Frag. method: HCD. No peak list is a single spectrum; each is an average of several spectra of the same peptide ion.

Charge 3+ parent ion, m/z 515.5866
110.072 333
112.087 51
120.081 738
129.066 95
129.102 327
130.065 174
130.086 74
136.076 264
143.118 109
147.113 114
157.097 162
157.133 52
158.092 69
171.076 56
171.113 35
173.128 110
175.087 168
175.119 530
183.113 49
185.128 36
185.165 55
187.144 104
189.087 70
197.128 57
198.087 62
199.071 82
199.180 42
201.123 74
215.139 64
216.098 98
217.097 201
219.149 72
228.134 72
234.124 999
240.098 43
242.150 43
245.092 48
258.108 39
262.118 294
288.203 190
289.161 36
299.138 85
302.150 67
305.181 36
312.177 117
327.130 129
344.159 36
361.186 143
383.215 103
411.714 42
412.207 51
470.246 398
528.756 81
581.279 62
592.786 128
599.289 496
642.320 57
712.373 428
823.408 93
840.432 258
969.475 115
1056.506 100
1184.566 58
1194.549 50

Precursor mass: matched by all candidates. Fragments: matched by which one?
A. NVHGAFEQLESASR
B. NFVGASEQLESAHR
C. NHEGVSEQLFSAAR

(B)

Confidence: very high, 99%
What each peak is:
ion	m/z
immonium H	110.072
immonium R-NH3	112.087
immonium F	120.081
int GA	129.066
int VG-CO	129.102
int VG	157.097
y1-NH3	158.092
y1	175.119
int GAS-H2O	198.087
int GAS	216.098
int VGA	228.134
a2	234.124
int EQ-H2O	240.098
int QL	242.150
b2-NH3	245.092
int EQ	258.108
b2	262.118
y2	312.177
b3-NH3	344.159
b3	361.186
y3	383.215
y7-H2O^2	411.714
y7-NH3^2	412.207
y4	470.246
y9^2	528.756
y5-H2O	581.279
y11^2	592.786
y5	599.289
y12^2	642.320
y6	712.373
y7-NH3	823.408
y7	840.432
y8	969.475
y9	1056.506
y11	1184.566